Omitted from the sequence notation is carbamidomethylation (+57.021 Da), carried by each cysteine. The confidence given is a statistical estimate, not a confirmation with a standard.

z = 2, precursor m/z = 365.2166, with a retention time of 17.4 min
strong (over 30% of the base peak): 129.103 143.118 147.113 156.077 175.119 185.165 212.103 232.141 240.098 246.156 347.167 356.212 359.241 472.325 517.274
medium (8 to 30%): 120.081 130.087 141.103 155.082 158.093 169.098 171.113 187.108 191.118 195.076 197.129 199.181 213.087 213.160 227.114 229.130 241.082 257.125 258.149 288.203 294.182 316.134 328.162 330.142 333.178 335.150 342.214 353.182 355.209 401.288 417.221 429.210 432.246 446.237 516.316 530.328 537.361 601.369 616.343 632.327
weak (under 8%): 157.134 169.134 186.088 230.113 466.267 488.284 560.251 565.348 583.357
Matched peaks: y1 +R (175.12); y2 +G (232.14); y3 +D (347.17); y4 +V (446.24); y5 +A (517.27); y6 +V (616.34); b2 +LV (213.16); y1-NH3 (158.09); y3-NH3 (330.14); y4-NH3 (429.21); a2 (185.17); prec-H2O++ (356.21)
First choice: LVAVDGR (0.99)
Modifications: none
Precursor error: +0.8 ppm
Matched intensity: 30%
Order not fixed by the main ion series: none

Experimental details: Species sampled: Moorella thermoacetica ATCC 39073. Experimental condition: strain: ATCC 39073. Proteins were proteolysed with trypsin. Fragmentation was carried out by HCD, with Orbitrap Fusion Lumos as the instrument.